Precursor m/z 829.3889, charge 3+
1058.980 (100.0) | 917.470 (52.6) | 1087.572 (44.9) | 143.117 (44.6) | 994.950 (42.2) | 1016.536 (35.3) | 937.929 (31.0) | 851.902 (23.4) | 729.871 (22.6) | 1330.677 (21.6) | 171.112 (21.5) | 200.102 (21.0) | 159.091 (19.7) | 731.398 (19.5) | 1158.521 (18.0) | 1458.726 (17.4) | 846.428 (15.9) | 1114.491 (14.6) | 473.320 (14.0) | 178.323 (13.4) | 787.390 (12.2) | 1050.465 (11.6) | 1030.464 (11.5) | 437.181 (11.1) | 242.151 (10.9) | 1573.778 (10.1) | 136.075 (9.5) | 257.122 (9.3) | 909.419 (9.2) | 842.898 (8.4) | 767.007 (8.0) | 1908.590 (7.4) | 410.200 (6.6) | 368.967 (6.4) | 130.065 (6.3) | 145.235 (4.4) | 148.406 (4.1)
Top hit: GIAQGANGDEDGAGWAVADEEGLRK
Est. probability: 99%
Also possible: none close
Protein: BY PROTMAP: gi|472584521|gb|EMS22107.1| nucleoporin Nup44 [Rhodosporidium toruloides NP11] gi|647399372|emb|CDR43998.1| RHTO0S08e09142g1_1 [Rhodosporidium toruloides] (FGENESH: predicted gene_5.621, A0A0K3CFB3) | Species: Rhodotorula toruloides | Observed mass: 2485.145 Da
Peak annotations:
1058.980 (100.0) (y21(2+)) | 917.470 (52.6) (y8) | 1087.572 (44.9) (y10) | 143.117 (44.6) (a2) | 994.950 (42.2) (y19(2+)) | 1016.536 (35.3) (y9) | 937.929 (31.0) (y18(2+)) | 851.902 (23.4) (y16(2+)) | 729.871 (22.6) (y14(2+)) | 1330.677 (21.6) (y12) | 171.112 (21.5) (b2) | 200.102 (21.0) (internal AQ) | 159.091 (19.7) (imm. W) | 731.398 (19.5) (y6) | 1158.521 (18.0) (y23(2+)) | 1458.726 (17.4) (y14) | 846.428 (15.9) (y7) | 1114.491 (14.6) (y22-NH3(2+)) | 473.320 (14.0) (y4) | 178.323 (13.4) (none) | 787.390 (12.2) (y15(2+)) | 1050.465 (11.6) (y21-NH3(2+)) | 1030.464 (11.5) (y20(2+)) | 437.181 (11.1) (none) | 242.151 (10.9) (b3) | 1573.778 (10.1) (y15) | 136.075 (9.5) (none) | 257.122 (9.3) (internal AQG) | 909.419 (9.2) (y17(2+)) | 842.898 (8.4) (y16-H2O(2+)) | 767.007 (8.0) (none) | 1908.590 (7.4) (none) | 410.200 (6.6) (b5-NH3) | 368.967 (6.4) (none) | 130.065 (6.3) (none) | 145.235 (4.4) (none) | 148.406 (4.1) (none)

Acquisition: The study's record names Yarrowia lipolytica and Rhodotorula toruloides. Recorded for this sample: strain: IFO0880; material: cells; method: label-free data-dependent acquisition, Orbitrap Fusion Lumos. Enzyme used for proteolysis: trypsin. Fragment ions were generated by HCD.